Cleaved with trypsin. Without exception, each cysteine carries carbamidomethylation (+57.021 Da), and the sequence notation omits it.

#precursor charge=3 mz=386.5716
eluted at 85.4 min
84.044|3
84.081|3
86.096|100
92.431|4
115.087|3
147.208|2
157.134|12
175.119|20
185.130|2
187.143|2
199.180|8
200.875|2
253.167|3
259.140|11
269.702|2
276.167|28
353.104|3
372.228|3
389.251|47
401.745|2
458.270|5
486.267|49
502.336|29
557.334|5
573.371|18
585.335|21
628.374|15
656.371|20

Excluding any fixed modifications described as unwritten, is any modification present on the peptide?
No modification to report.

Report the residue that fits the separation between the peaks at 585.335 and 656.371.
Observed difference: 71.036. Matching residue: alanine (A). Residue mass: 71.037.

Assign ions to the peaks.
175.119: y1, 276.167: y2, 389.251: y3, 502.336: y4, 573.371: y5, 486.267: b4, 585.335: b5, 656.371: b6, 259.140: y2-NH3, 372.228: y3-NH3, 253.167: b2-NH3, 458.270: a4, 628.374: a6, 157.134: internal AL-CO, 185.130: internal AL, 84.044: imm(E-H2O), 86.096: imm(L/I)

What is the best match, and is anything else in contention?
{"LRSEVALITR": 0.99}